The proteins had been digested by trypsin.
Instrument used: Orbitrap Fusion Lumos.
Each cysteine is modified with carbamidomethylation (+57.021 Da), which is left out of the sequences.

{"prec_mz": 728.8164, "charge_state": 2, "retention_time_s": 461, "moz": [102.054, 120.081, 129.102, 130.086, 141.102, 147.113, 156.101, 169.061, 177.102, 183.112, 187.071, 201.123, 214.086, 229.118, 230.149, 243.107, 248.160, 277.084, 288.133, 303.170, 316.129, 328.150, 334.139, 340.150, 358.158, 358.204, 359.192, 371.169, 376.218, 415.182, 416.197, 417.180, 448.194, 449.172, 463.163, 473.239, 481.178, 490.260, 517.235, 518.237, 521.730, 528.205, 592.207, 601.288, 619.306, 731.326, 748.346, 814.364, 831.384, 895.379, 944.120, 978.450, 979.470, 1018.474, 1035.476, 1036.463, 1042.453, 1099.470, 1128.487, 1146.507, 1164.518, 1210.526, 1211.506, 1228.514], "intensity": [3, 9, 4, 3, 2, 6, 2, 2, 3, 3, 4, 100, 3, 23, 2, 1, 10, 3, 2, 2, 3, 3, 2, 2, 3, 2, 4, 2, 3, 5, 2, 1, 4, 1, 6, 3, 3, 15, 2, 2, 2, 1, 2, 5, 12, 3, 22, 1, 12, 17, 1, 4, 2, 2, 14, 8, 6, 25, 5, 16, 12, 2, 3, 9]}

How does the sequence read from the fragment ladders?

The uncharged mass of the precursor at m/z 728.8164 (2+) is 1455.618 Da.

From the C-terminus, the y series, with water plus one proton (19.018) as its origin:
y1 147.113: +128.095 = K
y2 248.160: +101.047 = T
y3 376.218: +128.058 = Q
y4 490.260: +114.042 = N
y5 619.306: +129.046 = E
y6 748.346: +129.040 = E
y7 895.379: +147.033 = M(+15.99)
y8 1042.453: +147.074 = F
y9 1099.470: +57.017 = G
y10 1228.514: +129.044 = E
From: last y ion; to: whole peptide (MH+); difference: 228.11 = a gap that fits D + L/I, or E + V, or M + P (order open)

b ladder, read from the N-terminal end, beginning with a proton (1.007):
b2 229.118: +228.111 = a gap that fits D + L/I, or E + V, or M + P (order open)
b3 358.158: +129.040 = E
b4 415.182: +57.024 = G

Result: (228.111 Da)EGFM[Oxidation]EENQTK, incomplete where a mass is shown.

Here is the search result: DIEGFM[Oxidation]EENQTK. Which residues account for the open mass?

The gap of 228.111 is DI, calculated 228.111.
Whole peptide: calculated 1455.619 Da, measured 1455.618.

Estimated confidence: very high, 99%
Peak labels:
- 147.113: y1+
- 248.160: y2+
- 376.218: y3+
- 490.260: y4+
- 619.306: y5+
- 748.346: y6+
- 895.379: y7+
- 448.194: y7++
- 1042.453: y8+
- 521.730: y8++
- 1099.470: y9+
- 1228.514: y10+
- 229.118: b2+
- 358.158: b3+
- 415.182: b4+
- 129.102: y1-H2O+
- 130.086: y1-NH3+
- 230.149: y2-H2O+
- 358.204: y3-H2O+
- 359.192: y3-NH3+
- 473.239: y4-NH3+
- 601.288: y5-H2O+
- 731.326: y6-NH3+
- 831.384: y7-CH4SO+
- 416.197: y7-CH4SO++
- 978.450: y8-CH4SO+
- 1035.476: y9-CH4SO+
- 1164.518: y10-CH4SO+
- 340.150: b3-H2O+
- 201.123: a2+
- 169.061: int(EG-H2O)
- 187.071: int(EG)
- 243.107: int(NQ)
- 277.084: int(M[Oxidation]E)
- 316.129: int(EGF-H2O)
- 334.139: int(EGF)
- 481.178: int(EGFM[Oxidation])
- 102.054: Imm-E
- 120.081: Imm-F